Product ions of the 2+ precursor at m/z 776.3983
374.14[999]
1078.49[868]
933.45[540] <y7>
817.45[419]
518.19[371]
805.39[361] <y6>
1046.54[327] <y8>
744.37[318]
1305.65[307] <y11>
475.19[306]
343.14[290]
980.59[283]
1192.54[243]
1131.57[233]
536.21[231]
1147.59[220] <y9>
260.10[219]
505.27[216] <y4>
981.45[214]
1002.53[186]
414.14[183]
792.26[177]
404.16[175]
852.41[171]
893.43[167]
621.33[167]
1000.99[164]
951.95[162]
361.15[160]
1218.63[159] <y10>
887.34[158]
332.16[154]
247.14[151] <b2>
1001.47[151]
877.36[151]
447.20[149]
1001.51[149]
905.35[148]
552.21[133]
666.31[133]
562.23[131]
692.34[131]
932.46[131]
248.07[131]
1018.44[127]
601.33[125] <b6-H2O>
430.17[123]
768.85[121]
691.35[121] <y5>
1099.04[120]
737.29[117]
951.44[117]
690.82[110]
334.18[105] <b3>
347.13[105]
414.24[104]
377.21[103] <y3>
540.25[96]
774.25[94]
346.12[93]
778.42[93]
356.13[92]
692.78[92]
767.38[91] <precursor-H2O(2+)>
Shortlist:
1. VFSATLQNWQTTR | almost certain
Modified residues: none
Formula: C69H106N20O21
Theoretical neutral mass: 1550.7841 Da
Precursor mass error: -1.3 ppm
Backbone bonds with an ion: 9 of 12
From protein: Exportin-T (Xpot, Q9CRT8)
Location: 431-443
Measured neutral mass: 1550.782 Da
Order taken from the database: V1-F2, T11-R13

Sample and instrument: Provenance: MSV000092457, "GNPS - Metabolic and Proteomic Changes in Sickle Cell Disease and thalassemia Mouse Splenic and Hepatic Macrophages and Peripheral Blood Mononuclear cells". The material is from Mus musculus. Sample conditions: material: spleen macrophages; health: beta-thalassemia; genotype: Hbbth3/+ (heterozygous beta1/beta2 globin deletion). Proteins were digested with trypsin. Instrument = timsTOF Pro 2.